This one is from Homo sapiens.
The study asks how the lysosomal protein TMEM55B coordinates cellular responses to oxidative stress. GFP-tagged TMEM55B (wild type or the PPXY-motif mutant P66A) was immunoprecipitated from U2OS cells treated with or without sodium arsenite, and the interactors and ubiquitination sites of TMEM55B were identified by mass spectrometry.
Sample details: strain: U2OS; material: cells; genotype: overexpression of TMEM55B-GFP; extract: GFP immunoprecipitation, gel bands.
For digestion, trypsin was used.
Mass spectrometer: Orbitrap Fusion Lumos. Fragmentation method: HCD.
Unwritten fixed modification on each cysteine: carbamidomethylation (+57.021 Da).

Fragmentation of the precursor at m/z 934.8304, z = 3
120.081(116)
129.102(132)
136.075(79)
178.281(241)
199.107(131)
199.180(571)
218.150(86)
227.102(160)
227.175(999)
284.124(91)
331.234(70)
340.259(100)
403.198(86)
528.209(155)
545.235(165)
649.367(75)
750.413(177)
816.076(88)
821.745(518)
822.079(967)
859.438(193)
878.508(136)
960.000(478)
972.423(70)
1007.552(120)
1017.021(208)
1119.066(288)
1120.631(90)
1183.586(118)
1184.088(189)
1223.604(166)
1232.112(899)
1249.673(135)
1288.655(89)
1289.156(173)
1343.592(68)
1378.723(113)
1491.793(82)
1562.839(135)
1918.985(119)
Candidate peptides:
1. ILLPEGFNPMQALEELEKTGNFLAK (high, 99%)
PTMs: none; Chemical formula: C128H204N30O38S; Calculated monoisotopic mass: 2801.4674 Da; Source protein: WD repeat-containing protein 81 (WDR81, Q562E7); Location: 719-743; Taxon: Homo sapiens
Identified fragments: 227.175 [b2] | 822.079 [y22+++ isotope] | 1232.112 [y22++] | 199.180 [a2] | 821.745 [y22+++] | 960.000 [y17++] | 1119.066 [y20++] | 1017.021 [y18++] | 859.438 [y23+++] | 1184.088 [y21++ isotope] | 750.413 [y7] | 1289.156 [y23++ isotope] | 1223.604 [b11-NH3] | 545.235 [internal-PEGFN] | 227.102 [internal-PE] | 878.508 [y8] | 1562.839 [y14] | 1249.673 [y11] | 129.102 [y1-H2O] | 199.107 [internal-PE-CO] | 1007.552 [y9] | 1918.985 [y17] | 1183.586 [y21++] | 120.081 [imm(F)] | 1378.723 [y12] | 340.259 [b3] | 284.124 [internal-PEG] | 1120.631 [y10] | 1288.655 [y23++] | 218.150 [y2] | 1491.793 [y13] | 649.367 [y6] | 331.234 [y3]